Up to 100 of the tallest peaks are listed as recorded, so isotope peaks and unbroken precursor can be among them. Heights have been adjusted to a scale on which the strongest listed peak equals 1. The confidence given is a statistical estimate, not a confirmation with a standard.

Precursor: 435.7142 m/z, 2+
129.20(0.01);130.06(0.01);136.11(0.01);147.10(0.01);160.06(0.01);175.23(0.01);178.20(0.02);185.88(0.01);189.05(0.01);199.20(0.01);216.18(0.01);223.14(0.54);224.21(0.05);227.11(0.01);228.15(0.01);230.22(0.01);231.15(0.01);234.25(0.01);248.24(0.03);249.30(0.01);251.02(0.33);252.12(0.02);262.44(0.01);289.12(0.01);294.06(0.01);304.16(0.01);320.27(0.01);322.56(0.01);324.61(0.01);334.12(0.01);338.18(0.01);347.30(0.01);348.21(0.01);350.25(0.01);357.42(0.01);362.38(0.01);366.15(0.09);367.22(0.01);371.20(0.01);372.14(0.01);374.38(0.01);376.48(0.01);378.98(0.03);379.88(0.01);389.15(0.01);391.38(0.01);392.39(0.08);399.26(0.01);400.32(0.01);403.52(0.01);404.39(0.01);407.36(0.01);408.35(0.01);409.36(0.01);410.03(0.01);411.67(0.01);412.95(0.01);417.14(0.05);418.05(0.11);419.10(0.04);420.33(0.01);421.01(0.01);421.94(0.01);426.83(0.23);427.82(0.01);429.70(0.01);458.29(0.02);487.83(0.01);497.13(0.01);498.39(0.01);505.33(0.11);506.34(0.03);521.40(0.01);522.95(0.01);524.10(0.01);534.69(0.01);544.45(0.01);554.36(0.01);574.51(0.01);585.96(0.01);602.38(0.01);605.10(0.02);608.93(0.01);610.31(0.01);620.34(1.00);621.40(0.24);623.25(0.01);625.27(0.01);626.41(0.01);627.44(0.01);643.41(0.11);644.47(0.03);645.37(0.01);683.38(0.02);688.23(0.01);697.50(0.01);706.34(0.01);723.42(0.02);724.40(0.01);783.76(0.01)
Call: SYDASVTK (prob. 99%)
Chemical formula: C37H59N9O15
Monoisotopic mass: 869.4131 Da
Explained intensity: 73%
Bonds covered: 4 of 7
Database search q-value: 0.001
Protein: Alpha-D-xyloside xylohydrolase (SAMN02745229_02850, A0A1M5ZZU1)
Precursor neutral mass: 869.414 Da
Fragment assignments:
a2 223.14
y2 248.24
b2 251.02
b3 366.15
b3+i 367.22
y7^2 392.39
y4-17 417.14
prec-18^2 426.83
y5 505.33
y6 620.34
y6+i 621.40

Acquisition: The sample: medium: YCFA medium. Proteins were subjected to digestion with trypsin. Fragmented using CID. MS2 resolution: low (0.5 m/z tolerance).